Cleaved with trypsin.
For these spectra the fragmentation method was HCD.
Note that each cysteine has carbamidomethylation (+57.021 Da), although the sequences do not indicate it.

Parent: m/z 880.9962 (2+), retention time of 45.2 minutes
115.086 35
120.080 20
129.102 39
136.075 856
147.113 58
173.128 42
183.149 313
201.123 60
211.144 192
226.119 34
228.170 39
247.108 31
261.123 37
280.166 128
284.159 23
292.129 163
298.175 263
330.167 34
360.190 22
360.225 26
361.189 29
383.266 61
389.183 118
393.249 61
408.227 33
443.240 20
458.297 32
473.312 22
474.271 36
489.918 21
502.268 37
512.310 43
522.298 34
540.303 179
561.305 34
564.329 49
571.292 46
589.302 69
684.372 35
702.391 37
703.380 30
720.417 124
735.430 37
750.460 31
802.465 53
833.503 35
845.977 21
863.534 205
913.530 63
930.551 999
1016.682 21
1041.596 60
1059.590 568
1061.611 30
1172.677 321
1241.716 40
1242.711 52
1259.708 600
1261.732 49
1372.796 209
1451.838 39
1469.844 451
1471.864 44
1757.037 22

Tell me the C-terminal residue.
Lysine, i.e. K.

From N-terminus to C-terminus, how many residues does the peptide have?
16 residues.

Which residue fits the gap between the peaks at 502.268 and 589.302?
The residue mass of serine (S) is 87.032, which matches the gap of 87.034.

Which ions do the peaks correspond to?
* 147.113 = y1 +K
* 408.227 = y3 +FN
* 564.329 = y4 +R
* 720.417 = y6 +GV
* 833.503 = y7 +I
* 930.551 = y8 +P
* 1059.590 = y9 +E
* 1172.677 = y10 +I
* 1259.708 = y11 +S
* 1372.796 = y12 +L
* 1469.844 = y13 +P
* 735.430 = y13²⁺
* 292.129 = b3 +GAY
* 389.183 = b4 +P
* 502.268 = b5 +L
* 589.302 = b6 +S
* 702.391 = b7 +I
* 129.102 = y1-H2O
* 703.380 = y6-NH3
* 913.530 = y8-NH3
* 1041.596 = y9-H2O
* 1241.716 = y11-H2O
* 1451.838 = y13-H2O
* 571.292 = b6-H2O
* 684.372 = b7-H2O
* 361.189 = a4
* 474.271 = a5
* 561.305 = a6
* 173.128 = internal LS-CO
* 183.149 = internal PL-CO
* 201.123 = internal LS
* 211.144 = internal PL
* 261.123 = internal YP
* 280.166 = internal PLS-H2O
* 298.175 = internal PLS
* 330.167 = internal SIE
* 540.303 = internal PLSIE
* 120.080 = imm(F)
* 136.075 = imm(Y)
* 1242.711 = y11-H2O isotope

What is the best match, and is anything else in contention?
1. GAYPLSIEPIGVRFNK: very high

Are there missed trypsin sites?
1, on the C-terminal side of R13.

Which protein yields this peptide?
Ceruloplasmin (CP, P00450), residues 469 to 484.

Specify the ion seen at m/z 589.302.
mz=589.302; ion=b6; description=the first 6 residues (GAYPLS), charge 1+